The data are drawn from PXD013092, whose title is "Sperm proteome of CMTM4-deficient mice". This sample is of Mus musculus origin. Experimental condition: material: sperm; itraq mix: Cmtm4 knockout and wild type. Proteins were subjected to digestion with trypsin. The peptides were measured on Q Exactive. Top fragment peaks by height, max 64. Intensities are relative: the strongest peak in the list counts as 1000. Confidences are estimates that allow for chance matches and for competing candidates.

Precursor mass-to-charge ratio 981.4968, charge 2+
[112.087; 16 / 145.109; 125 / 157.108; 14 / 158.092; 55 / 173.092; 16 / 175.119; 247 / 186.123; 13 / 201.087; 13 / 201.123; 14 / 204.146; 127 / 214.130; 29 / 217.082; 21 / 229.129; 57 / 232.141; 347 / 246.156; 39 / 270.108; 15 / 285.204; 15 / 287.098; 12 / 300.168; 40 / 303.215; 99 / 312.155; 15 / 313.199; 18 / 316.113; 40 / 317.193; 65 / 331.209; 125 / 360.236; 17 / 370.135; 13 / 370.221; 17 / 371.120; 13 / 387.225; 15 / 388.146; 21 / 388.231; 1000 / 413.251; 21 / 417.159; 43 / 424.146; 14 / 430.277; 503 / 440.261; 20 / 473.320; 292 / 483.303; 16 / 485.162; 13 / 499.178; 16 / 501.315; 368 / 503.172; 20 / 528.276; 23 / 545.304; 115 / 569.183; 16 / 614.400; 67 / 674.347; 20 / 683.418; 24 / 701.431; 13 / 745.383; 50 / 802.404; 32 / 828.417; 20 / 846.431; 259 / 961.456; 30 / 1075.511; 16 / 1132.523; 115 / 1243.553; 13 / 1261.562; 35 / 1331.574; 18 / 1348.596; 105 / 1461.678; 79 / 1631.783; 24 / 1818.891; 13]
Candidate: [iTRAQ4plex]-SVGIISEGNDTAEDIAAR (confidence 99%)
PTMs: an iTRAQ 4-plex tag on the N-terminus
Elemental formula: C78[13C]3H136N23[15N]O32
Theoretical neutral mass: 1960.9823 Da
Mass error: -1.7 ppm
Protein match: Sodium/potassium-transporting ATPase subunit alpha-4 (Atp1a4, Q9WV27)
Fragment matches: 388.231: b3; 430.277: y4; 501.315: b4; 232.141: b1; 473.320: a4; 846.431: y8; 175.119: y1; 204.146: a1; 331.209: b2; 145.109: intact tag; 1132.523: y11; 545.304: y5; 1348.596: y13; 303.215: a2; 1461.678: y14; 614.400: b5; 317.193: y3; 229.129: y2-NH3; 158.092: y1-NH3; 745.383: y7; 417.159: int(DTAE); 300.168: y3-NH3; 316.113: int(AED); 246.156: y2; 1261.562: y12; 961.456: y9; 1631.783: y16; 683.418: b6-H2O; 528.276: y5-NH3; 413.251: y4-NH3; 388.146: int(SEGN); 217.082: int(SE); 674.347: y6; 828.417: y8-H2O; 313.199: b2-H2O; 1331.574: y13-NH3; 360.236: a3; 370.221: b3-H2O; 112.087: R-NH3 immonium; 173.092: int(TA); 483.303: b4-H2O; 201.123: int(IS); 157.108: y1-H2O; 201.087: int(AE); 1243.553: y12-H2O; 701.431: b6; 287.098: int(GND)